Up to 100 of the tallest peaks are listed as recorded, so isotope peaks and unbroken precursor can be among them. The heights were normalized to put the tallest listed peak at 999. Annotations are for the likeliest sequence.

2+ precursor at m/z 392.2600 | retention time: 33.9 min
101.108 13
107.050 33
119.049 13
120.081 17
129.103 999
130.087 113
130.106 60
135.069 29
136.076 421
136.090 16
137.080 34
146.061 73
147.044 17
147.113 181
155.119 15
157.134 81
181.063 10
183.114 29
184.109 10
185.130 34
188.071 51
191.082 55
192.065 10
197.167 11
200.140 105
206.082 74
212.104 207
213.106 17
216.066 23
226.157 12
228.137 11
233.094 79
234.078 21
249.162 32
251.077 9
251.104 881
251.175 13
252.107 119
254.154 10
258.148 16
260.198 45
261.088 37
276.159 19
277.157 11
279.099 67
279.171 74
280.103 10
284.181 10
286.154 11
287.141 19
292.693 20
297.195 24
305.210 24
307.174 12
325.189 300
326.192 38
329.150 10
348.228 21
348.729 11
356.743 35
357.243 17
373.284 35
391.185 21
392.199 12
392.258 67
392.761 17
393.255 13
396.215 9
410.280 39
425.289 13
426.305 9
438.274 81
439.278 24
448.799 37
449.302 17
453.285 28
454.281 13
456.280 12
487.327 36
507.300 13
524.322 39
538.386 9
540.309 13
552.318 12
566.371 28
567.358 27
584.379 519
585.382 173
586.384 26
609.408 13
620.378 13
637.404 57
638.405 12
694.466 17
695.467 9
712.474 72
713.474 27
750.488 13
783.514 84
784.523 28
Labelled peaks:
  147.113 y1 +K
  260.198 y2 +L
  373.284 y3 +I
  487.327 y4 +N
  584.379 y5 +P
  292.693 y5²⁺
  712.474 y6 +K
  356.743 y6²⁺
  200.140 b2 +AK
  297.195 b3 +P
  524.322 b5 +NI
  637.404 b6 +L
  129.103 y1-H2O
  130.087 y1-NH3
  567.358 y5-NH3
  284.181 y5-NH3²⁺
  348.228 y6-NH3²⁺
  183.114 b2-NH3
  507.300 b5-NH3
  254.154 b5-NH3²⁺
  620.378 b6-NH3
  609.408 a6
  392.258 prec²⁺
  783.514 prec
  325.189 int(PNI)
  438.274 int(PNIL)
  453.285 int(KPNI)
  101.108 imm. K
  130.106 y1-H2O 13C
  326.192 int(PNI) 13C
  348.729 y6-NH3²⁺ 13C
  357.243 y6²⁺ 13C
  392.761 prec²⁺ 13C
  439.278 int(PNIL) 13C
  585.382 y5 13C
  586.384 y5 13C2
  638.405 b6 13C
  713.474 y6 13C
  784.523 prec 13C
Best candidate: AKPNILK, 99%
PTMs: none
Monoisotopic mass: 782.5014 Da
Error: +5.1 ppm
Explained intensity: 53%
Cleavages seen: 6 of 6
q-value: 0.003
From protein: Large ribosomal subunit protein bL27m (MRP7, P12687)
Residues: 154-160
Taxon: Saccharomyces cerevisiae
Specificity: one end was not made by the enzyme

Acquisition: The sample analysed here came from Saccharomyces cerevisiae. Sample details: material: mitochondria; genotype: fmp40 deletion; method: Orbitrap Exploris 480, DDA positive mode. Proteolysis: trypsin. Fragmented by HCD.